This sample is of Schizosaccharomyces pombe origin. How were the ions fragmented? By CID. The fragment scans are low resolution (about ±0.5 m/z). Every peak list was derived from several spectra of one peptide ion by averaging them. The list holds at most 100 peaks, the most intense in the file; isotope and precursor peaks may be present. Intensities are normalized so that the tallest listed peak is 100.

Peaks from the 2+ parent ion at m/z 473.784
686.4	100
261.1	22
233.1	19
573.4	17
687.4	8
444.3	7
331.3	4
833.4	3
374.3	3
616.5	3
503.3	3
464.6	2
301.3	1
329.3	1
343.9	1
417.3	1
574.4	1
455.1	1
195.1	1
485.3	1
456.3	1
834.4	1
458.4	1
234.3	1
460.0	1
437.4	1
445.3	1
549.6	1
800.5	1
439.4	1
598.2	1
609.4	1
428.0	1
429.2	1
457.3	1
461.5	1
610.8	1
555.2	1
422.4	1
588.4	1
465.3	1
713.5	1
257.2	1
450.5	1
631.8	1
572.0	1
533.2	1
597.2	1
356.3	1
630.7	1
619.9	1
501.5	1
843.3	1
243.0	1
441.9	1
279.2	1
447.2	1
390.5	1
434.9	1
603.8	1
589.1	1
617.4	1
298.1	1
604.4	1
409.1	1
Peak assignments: 331.3 y3, 444.3 y4, 573.4 y5, 686.4 y6, 833.4 y7, 261.1 b2, 374.3 b3, 503.3 b4, 616.5 b5, 233.1 a2, 445.3 y4 M+1, 574.4 y5 M+1, 617.4 b5 M+1, 687.4 y6 M+1, 834.4 y7 M+1
Peptide candidates: {"LFLELPSK": "firm, 99%"}
PTMs: none | Chemical formula: C46H75N9O12 | Monoisotopic mass: 945.5535 Da | Protein: Chromatin structure-remodeling complex subunit snf21 (snf21, Q9UTN6) | Species: Schizosaccharomyces pombe | Order not fixed by the main ion series: P6-K8